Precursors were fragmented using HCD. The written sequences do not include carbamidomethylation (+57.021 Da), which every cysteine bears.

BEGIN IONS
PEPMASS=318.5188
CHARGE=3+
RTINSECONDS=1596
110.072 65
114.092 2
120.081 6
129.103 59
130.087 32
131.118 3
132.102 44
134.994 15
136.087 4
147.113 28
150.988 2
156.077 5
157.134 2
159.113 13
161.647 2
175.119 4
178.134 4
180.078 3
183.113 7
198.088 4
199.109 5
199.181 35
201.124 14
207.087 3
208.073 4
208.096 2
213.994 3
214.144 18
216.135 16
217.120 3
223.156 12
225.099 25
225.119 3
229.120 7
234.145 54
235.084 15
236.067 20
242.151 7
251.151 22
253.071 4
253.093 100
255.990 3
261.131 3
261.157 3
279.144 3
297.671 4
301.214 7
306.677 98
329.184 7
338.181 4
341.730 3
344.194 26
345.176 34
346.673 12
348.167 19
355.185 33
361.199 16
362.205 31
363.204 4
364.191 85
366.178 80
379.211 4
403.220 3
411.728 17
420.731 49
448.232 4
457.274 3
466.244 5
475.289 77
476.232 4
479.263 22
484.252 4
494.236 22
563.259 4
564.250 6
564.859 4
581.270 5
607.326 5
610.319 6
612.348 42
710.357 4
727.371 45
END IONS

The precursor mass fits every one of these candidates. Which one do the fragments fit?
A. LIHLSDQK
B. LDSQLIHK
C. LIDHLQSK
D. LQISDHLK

Candidate C: LIDHLQSK. Matched b and y ions per candidate: 4 for A, 3 for B, 10 for C and 3 for D.

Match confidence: 99%
Labelled peaks:
110.072  immonium H
129.103  y1-H2O+
130.087  y1-NH3+
147.113  y1+
199.181  a2+
201.124  ID-CO internal
216.135  y2-H2O+
217.120  y2-NH3+
223.156  HL-CO internal
225.099  DH-CO internal
229.120  ID internal
234.145  y2+
242.151  LQ internal
251.151  HL internal
253.093  DH internal
297.671  y5-H2O++
306.677  y5++
329.184  LQS internal
344.194  y3-H2O+
345.176  y3-NH3+
355.185  y6-H2O++
362.205  y3+
364.191  y6++
366.178  IDH internal
379.211  HLQ internal
411.728  y7-H2O++
420.731  y7++
457.274  y4-H2O+
466.244  HLQS internal
475.289  y4+
479.263  b4+
494.236  DHLQ internal
612.348  y5+
727.371  y6+